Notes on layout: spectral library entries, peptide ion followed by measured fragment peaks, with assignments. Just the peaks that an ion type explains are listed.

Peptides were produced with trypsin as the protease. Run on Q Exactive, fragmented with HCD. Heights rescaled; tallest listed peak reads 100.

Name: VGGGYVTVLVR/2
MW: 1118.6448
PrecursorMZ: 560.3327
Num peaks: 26
86.097 100 Imm-L/I
129.102 16 a2
136.076 37 Imm-Y
157.097 33 b2
172.071 3 int(GGG)
175.119 27 y1
193.097 3 int(GY-CO)
201.123 2 int(VT)
214.119 12 b3
221.092 2 int(GY)
243.145 7 a4
271.139 11 b4
274.186 8 y2
278.113 8 int(GGY)
335.135 19 int(GGGY)
387.271 17 y3
406.209 27 a5
434.203 19 b5
486.341 14 y4
551.321 3 precursor-H2O 2+
587.386 80 y5
686.455 85 y6
849.523 20 y7
906.539 14 y8
963.560 35 y9
1020.582 75 y10
Posterior probability: 99%

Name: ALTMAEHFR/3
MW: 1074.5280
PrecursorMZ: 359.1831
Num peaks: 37
84.045 7 Imm-E-H2O
86.097 100 Imm-L/I
102.055 4 Imm-E
104.053 6 Imm-M
110.072 8 Imm-H
112.087 3 Imm-R-NH3
120.081 9 Imm-F
157.110 1 y1-H2O
157.134 46 a2
158.092 2 y1-NH3
175.090 2 int(MA-CO)
175.119 23 y1
185.128 9 b2
187.144 4 int(LT-CO)
197.128 3 int(LT-H2O)
203.085 2 int(MA)
205.100 26 int(TM-CO)
215.084 3 int(TM-H2O)
215.139 4 int(LT)
230.126 3 y3 2+
233.095 10 int(TM)
285.641 2 y4-H2O 2+
294.648 1 y4 2+
304.132 1 int(TMA)
322.187 8 y2
330.166 10 y5 2+
338.143 1 int(AEH)
395.681 6 y6 2+
437.206 2 y7-H2O 2+
442.221 1 y3-NH3
446.211 8 y7 2+
459.246 14 y3
493.747 2 y8-H2O 2+
588.288 14 y4
642.302 2 y5-NH3
659.325 41 y5
790.364 7 y6
Posterior probability: 99%

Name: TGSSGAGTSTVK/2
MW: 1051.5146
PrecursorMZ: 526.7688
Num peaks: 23
74.061 60 a1
84.081 43 Imm-K-NH3
129.102 87 y1-H2O
130.086 37 y1-NH3
131.082 35 a2
141.066 9 b2-H2O
147.113 100 y1
159.076 91 b2
228.098 16 b3-H2O
246.108 24 b3
246.180 8 y2
315.130 12 b4-H2O
395.207 12 y9-H2O 2+
434.263 10 y4
438.725 15 y10-H2O 2+
467.232 11 y11-H2O 2+
592.330 42 y6
663.368 21 y7
720.389 52 y8
789.411 10 y9-H2O
807.421 37 y9
894.453 24 y10
951.475 9 y11
Posterior probability: 90%